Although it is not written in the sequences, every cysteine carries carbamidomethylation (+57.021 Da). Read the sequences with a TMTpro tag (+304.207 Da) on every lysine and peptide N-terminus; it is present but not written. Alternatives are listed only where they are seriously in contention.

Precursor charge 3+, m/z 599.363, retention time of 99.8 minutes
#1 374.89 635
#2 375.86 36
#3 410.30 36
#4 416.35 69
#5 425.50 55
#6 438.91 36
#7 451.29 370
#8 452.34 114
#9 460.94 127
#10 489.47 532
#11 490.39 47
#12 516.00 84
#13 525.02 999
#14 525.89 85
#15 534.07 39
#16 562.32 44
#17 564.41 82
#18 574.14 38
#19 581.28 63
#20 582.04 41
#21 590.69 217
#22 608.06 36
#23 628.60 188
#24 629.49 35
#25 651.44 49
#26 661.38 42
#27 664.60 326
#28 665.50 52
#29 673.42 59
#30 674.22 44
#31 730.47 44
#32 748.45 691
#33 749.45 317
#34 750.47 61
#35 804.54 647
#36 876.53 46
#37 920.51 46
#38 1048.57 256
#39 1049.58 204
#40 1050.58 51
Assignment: SGLSSLAGAPSLK (0.99)
Mods: only the fixed ones
Share of listed intensity explained: 74%
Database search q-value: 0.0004
Protein match: Centrosomal protein 43 (CEP43, O95684)
Location: 291-303
Order taken from the database: S1-L3, S4-A7
Marked peaks: {"451.29": "y1", "564.41": "y2", "651.44": "y3", "748.45": "y4", "374.89": "y4²⁺", "410.30": "y5²⁺", "876.53": "y6", "438.91": "y6²⁺", "562.32": "b3", "920.51": "b7", "460.94": "b7²⁺", "489.47": "b8²⁺", "1048.57": "b9", "525.02": "b9²⁺", "673.42": "b12²⁺", "730.47": "y4-H2O", "416.35": "b6-H2O²⁺", "516.00": "b9-H2O²⁺", "664.60": "b12-H2O²⁺", "452.34": "y1+i", "749.45": "y4+i", "1049.58": "b9+i"}

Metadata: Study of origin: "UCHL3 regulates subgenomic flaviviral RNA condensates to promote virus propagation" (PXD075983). Biological source: Homo sapiens. Recorded for this sample: strain: HEK293; material: streptavidin pulldown of cell lysate; extract: biotinylated proteins (BASU proximity labelling, streptavidin enrichment); mixed conditions: ZIKV sfRNA-BoxB or control RNA motif, Zika virus or mock infection. enzyme=trypsin. Instrument used: Q Exactive HF. Fragmentation used: CID. Fragment tolerance: 0.5 m/z.